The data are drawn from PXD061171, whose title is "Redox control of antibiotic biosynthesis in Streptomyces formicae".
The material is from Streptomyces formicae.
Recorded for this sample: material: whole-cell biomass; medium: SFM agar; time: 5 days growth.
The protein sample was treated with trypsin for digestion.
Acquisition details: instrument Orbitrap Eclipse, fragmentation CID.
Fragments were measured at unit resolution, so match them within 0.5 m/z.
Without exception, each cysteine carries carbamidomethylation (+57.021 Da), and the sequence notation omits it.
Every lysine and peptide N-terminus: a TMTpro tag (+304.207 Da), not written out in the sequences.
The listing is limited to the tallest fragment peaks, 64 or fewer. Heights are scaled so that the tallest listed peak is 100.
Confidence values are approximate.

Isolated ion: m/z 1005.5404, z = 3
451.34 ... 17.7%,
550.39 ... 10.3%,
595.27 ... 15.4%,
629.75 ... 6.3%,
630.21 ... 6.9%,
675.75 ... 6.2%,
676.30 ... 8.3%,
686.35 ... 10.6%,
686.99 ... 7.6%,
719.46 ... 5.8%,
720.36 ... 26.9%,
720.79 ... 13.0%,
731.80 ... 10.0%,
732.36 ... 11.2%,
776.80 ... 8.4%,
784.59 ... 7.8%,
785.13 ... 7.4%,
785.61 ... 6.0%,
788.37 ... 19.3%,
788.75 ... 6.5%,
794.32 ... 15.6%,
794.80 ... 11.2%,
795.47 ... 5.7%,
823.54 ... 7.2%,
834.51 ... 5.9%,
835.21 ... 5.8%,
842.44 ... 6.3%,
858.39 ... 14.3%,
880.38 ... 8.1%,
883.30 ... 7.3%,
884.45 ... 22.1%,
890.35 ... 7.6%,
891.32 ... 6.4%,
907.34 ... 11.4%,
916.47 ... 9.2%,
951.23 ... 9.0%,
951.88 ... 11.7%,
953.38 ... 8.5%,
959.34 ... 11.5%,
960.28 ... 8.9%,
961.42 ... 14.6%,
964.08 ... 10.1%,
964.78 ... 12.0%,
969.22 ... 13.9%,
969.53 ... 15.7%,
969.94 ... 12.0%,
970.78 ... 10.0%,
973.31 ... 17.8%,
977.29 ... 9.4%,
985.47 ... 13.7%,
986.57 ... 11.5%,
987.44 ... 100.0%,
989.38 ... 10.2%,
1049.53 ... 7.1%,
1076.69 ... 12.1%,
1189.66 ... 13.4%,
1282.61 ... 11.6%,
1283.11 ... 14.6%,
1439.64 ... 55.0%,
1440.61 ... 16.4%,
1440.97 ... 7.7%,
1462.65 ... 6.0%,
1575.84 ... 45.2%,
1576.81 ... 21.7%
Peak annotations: 451.34 y1+ +K | 550.39 y2+ +V | 1439.64 y10+ | 720.36 y10++ | 776.80 y11++ +L | 969.94 y14++ +ICL | 676.30 b3+ +EEI | 823.54 b4+ +F | 880.38 b5+ +G | 1076.69 b7+ +PV | 1189.66 b8+ +I | 1462.65 b10+ +CL | 731.80 b10++ | 1575.84 b11+ +L | 788.37 b11++ | 1440.61 y10+ M+1 | 1576.81 b11+ M+1
ID: EEIFGPVICLLPYGEQDEAVK
ID confidence: firm, 99%
Not ruled out: none
Elemental formula: C125[13C]14H218N26[15N]4O41S
Monoisotopic mass: 3013.5968 Da
Matched intensity: 34%
Bond coverage: 9 of 20
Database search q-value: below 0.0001
From protein: Aldehyde dehydrogenase (KY5_2391c, A0A291Q6S0)
Protein positions: 385-405
Species: Streptomyces formicae
Order taken from the database: E1-I3, P6-V7, C9-L10, P12-A19